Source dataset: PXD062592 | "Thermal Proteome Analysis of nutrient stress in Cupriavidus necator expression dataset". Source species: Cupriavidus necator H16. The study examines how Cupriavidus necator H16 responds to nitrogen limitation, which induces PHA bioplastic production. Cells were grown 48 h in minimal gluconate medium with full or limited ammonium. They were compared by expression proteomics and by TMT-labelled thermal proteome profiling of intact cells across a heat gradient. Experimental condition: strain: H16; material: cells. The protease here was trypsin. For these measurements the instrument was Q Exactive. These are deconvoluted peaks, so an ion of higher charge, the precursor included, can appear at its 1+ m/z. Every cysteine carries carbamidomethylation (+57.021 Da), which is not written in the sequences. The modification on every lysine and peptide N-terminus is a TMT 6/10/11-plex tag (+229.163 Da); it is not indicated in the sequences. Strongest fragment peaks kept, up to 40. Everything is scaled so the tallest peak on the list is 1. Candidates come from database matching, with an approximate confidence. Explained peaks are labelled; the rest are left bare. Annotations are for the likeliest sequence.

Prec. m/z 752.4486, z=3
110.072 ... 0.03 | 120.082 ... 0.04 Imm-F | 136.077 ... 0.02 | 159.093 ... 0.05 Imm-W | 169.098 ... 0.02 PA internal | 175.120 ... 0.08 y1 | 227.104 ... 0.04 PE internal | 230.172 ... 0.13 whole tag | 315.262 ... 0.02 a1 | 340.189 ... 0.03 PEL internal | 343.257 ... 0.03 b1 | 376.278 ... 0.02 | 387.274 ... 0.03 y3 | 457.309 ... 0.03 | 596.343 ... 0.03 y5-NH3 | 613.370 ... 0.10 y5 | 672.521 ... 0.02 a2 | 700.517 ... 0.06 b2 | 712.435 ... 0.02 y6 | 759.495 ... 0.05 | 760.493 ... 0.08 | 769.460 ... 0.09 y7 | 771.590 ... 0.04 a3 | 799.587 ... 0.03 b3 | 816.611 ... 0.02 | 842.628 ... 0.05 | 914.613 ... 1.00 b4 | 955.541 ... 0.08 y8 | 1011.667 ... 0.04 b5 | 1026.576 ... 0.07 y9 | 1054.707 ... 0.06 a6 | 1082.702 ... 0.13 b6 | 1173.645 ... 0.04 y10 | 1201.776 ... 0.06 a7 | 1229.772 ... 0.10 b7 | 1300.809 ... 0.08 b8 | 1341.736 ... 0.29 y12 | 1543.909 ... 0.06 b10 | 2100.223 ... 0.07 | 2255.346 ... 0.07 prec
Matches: {"IKVDPAFAWGVPELVR": "99%"}
Elemental formula: C102[13C]8H173N23[15N]2O25
Matched intensity: 89%
Bonds covered: 13 of 15
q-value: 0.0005
From protein: ABC transporter permease (H16_A2257, Q0K9G7)
Position in protein: 365-380
Measured neutral mass: 2254.324 Da
Order not shown by the fragments: P12-E13, L14-V15